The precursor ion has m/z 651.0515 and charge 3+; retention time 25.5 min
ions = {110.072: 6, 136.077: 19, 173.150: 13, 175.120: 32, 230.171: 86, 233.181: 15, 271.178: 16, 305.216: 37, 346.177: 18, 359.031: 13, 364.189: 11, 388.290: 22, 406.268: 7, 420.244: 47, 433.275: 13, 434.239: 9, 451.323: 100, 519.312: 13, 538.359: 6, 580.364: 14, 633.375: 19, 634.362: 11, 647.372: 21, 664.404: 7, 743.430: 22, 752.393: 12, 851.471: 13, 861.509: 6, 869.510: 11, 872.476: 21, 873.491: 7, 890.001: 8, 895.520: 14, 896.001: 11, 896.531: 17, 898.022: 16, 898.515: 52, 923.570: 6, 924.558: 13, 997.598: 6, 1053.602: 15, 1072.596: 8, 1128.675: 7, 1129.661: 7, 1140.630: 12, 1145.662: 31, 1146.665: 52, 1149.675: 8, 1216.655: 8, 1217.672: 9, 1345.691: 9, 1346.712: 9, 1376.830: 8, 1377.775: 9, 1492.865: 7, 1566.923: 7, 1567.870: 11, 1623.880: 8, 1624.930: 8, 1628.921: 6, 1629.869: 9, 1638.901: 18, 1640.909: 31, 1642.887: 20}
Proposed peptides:
* (+304.21)-DVQK(+304.21)EYEK(+304.21) (confidence 99%)
PTMs: a TMTpro tag on the N-terminus, a TMTpro tag on K4 and a TMTpro tag on K8
Calculated monoisotopic mass: 1950.1244 Da
Precursor mass error: +4.2 ppm
Share of listed intensity explained: 27%
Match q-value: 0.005
Protein: Sarcolemmal membrane-associated protein (Slmap, Q3URD3)
Organism: Mus musculus
Observed mass: 1950.133 Da
Annotation: 136.077 = imm(Y), 305.216 = intact tag, 420.244 = b(1), 451.323 = y(1), 519.312 = b(2), 580.364 = y(2), 647.372 = b(3), 743.430 = y(3), 872.476 = y(4)

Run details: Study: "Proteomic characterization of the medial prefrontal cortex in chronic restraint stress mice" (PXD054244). The sample derives from Mus musculus. The sample: material: medial prefrontal cortex. Proteins were proteolysed with trypsin. What were the spectra measured on? Orbitrap Fusion Lumos.